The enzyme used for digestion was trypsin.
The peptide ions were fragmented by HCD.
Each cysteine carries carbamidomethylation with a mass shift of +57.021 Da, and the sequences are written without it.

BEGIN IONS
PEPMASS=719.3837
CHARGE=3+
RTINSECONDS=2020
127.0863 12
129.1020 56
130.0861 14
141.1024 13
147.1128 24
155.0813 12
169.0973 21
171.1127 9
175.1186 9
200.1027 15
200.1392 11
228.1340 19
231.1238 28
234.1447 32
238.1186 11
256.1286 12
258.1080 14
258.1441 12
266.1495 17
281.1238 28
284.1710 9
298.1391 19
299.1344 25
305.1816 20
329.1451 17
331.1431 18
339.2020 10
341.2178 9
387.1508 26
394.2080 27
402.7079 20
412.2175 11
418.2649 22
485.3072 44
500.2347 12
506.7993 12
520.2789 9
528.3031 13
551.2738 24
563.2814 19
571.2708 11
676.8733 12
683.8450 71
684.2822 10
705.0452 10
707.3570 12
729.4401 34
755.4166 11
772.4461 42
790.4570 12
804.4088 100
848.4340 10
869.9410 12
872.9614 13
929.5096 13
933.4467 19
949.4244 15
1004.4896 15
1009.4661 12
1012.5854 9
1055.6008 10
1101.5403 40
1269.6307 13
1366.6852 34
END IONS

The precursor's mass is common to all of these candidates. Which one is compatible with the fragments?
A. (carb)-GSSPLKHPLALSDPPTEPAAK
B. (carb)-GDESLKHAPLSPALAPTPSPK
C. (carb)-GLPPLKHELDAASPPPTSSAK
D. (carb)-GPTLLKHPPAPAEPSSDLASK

D, (carb)-GPTLLKHPPAPAEPSSDLASK.

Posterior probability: 0.99
Annotated peaks: y1-H2O (129.1020); y1-NH3 (130.0861); int(PA-CO) (141.1024); y1 (147.1128); int(PA) (169.0973); y2 (234.1447); y5-H2O 2+ (258.1441); int(PPA) (266.1495); b3-H2O (281.1238); int(PAE) (298.1391); b3 (299.1344); y3 (305.1816); int(PSSD) (387.1508); b4-H2O (394.2080); y8 2+ (402.7079); b4 (412.2175); y4 (418.2649); int(PSSDL) (500.2347); b10 2+ (528.3031); y11 2+ (551.2738); int(PPAPAE) (563.2814); int(PSSDLA) (571.2708); b13 2+ (676.8733); y14 2+ (683.8450); y7 (707.3570); b7-H2O (772.4461); b7 (790.4570); y8 (804.4088); b17 2+ (869.9410); y17 2+ (872.9614); y18 2+ (929.5096); y9 (933.4467); y10 (1004.4896); b10 (1055.6008); y11 (1101.5403); y13 (1269.6307); y14 (1366.6852)